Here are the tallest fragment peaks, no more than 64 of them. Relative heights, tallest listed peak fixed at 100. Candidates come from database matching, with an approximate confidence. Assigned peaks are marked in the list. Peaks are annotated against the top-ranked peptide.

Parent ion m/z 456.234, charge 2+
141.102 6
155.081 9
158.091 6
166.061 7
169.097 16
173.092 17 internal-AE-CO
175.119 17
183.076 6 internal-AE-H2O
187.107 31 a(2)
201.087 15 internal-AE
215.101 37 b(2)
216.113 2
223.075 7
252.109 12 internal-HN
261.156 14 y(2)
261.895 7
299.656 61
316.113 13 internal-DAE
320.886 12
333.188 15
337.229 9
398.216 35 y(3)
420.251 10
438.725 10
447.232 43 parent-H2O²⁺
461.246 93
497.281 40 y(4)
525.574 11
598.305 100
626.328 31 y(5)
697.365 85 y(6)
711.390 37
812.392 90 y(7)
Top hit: VDAEVHNK (99%)
Modifications: none; Share of listed intensity explained: 52%; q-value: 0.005; Observed mass: 910.453 Da; Order not fixed by the main ion series: N7-K8

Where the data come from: The sample was taken from Arabidopsis thaliana. For digestion, trypsin was used.